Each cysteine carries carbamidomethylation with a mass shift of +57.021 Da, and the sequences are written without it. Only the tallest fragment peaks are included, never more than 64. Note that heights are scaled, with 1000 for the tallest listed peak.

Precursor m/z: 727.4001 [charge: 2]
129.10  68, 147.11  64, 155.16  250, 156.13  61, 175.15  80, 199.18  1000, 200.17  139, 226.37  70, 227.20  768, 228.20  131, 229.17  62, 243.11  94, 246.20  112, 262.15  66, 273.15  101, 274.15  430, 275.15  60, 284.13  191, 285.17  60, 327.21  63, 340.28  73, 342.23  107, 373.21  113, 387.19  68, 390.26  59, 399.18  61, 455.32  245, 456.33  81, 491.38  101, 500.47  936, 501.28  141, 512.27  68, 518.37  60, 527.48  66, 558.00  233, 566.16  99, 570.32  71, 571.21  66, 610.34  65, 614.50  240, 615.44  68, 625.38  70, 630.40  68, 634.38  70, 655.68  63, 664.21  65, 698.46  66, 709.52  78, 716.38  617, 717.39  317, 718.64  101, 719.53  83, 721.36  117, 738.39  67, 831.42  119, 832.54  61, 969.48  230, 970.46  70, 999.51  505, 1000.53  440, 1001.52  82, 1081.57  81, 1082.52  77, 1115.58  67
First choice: LILDPADPTQKDK, 0.99
Mods: none
Calculated mass: 1452.7824 Da
Error: +2.2 ppm
Share of listed intensity explained: 57%
Cleavages seen: 9 of 12
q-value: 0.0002
Source protein: Transcription termination factor Rho (rho, A0A147IUQ9)
Precursor neutral mass: 1452.786 Da
Fragment ions:
* 129.10 = y(1)-H2O+
* 147.11 = y(1)+
* 199.18 = a(2)+
* 227.20 = b(2)+
* 262.15 = y(2)+
* 340.28 = b(3)+
* 373.21 = y(3)-NH3+
* 390.26 = y(3)+
* 455.32 = b(4)+
* 456.33 = b(4)+ 13C
* 491.38 = y(9)-H2O++
* 500.47 = y(9)++
* 518.37 = y(4)+
* 558.00 = y(10)++
* 614.50 = y(11)++
* 698.46 = y(6)-H2O+
* 716.38 = y(6)+
* 717.39 = y(6)+ 13C
* 718.64 = prec-H2O++
* 738.39 = b(7)+
* 831.42 = y(7)+
* 832.54 = y(7)+ 13C
* 999.51 = y(9)+

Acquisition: The study covers Rhizobium sp. Leaf68 and Sphingomonas sp. Leaf257. Protease for the digest: trypsin. The instrument in this experiment was Orbitrap Fusion; ions were fragmented by HCD. Low-resolution MS/MS; allow 0.5 m/z on fragment masses.